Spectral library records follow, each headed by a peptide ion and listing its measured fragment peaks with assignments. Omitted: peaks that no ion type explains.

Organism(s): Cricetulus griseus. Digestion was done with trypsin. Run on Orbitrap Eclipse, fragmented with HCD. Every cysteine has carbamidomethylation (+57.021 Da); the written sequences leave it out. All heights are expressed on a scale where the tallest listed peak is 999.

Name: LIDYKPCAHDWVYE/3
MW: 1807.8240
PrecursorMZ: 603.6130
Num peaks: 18
159.091 214 immonium W
199.180 999 a2
227.175 346 b2
292.164 150 internal-YK
293.113 73 y2-H2O
302.112 81 internal-DW
311.124 655 y2
342.201 321 b3
477.272 93 a4
505.266 140 b4
581.210 133 internal-PCAHD
607.286 961 b10^2+
691.325 122 b11-H2O^2+
700.327 592 b11^2+
749.858 202 b12^2+
750.361 259 b12^2+ M+1
767.287 124 internal-PCAHDW
1213.562 88 b10
Chance of being right: 0.99

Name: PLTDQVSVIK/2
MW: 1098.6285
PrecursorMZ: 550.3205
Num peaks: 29
129.102 306 y1-H2O
130.086 147 y1-NH3
147.112 314 y1
159.113 36 internal-VS-CO
183.149 999 a2
187.107 45 internal-VS
187.144 60 internal-LT-CO
211.144 393 b2
215.139 55 internal-LT
242.186 54 y2-H2O
260.196 142 y2
312.192 84 b3
345.141 66 internal-TDQ
427.216 65 b4
444.208 44 internal-TDQV
446.296 126 y4
541.317 213 precursor-H2O^2+
545.368 61 y5
555.274 55 b5
654.339 67 b6
673.423 124 y6
723.369 70 b7-H2O
741.386 51 b7
788.448 211 y7
822.432 123 b8-H2O
840.445 37 b8
889.496 953 y8
953.536 37 b9
1002.573 333 y9
Chance of being right: 0.99

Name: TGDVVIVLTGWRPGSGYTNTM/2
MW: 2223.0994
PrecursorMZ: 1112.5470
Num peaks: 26
199.142 57 internal-VV
216.098 61 internal-TN
274.102 358 b3
312.228 55 internal-VVI
345.178 269 a4
373.169 478 b4
444.243 190 a5
454.229 145 b5-H2O
472.238 603 b5
567.313 195 b6-H2O
585.323 588 b6
666.381 101 b7-H2O
684.388 282 b7
779.469 74 b8-H2O
927.385 665 y9
1083.488 315 y10
1297.721 748 b12
1326.589 999 y12
1427.635 989 y13
1522.699 101 y14-H2O
1540.718 952 y14
1639.791 775 y15
1752.869 526 y16
1758.905 72 b17
1851.950 155 y17
1859.951 75 b18
Chance of being right: 0.99

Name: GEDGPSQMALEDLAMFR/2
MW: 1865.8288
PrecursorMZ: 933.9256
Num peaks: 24
175.118 249 y1
185.091 73 internal-PS
187.071 91 b2
295.141 77 internal-PSQ-H2O
313.150 132 internal-PSQ
322.185 185 y2
453.230 285 y3
524.262 201 y4
637.347 308 y5
653.256 100 b7-H2O
671.262 121 b7
706.336 103 y12^2+
752.376 297 y6
754.864 114 y13^2+
802.302 74 b8
881.416 469 y7
905.408 76 y16^2+
994.500 555 y8
1065.537 999 y9
1196.582 912 y10
1307.612 141 y11-NH3
1324.634 239 y11
1411.669 129 y12
1508.724 105 y13
Chance of being right: 0.90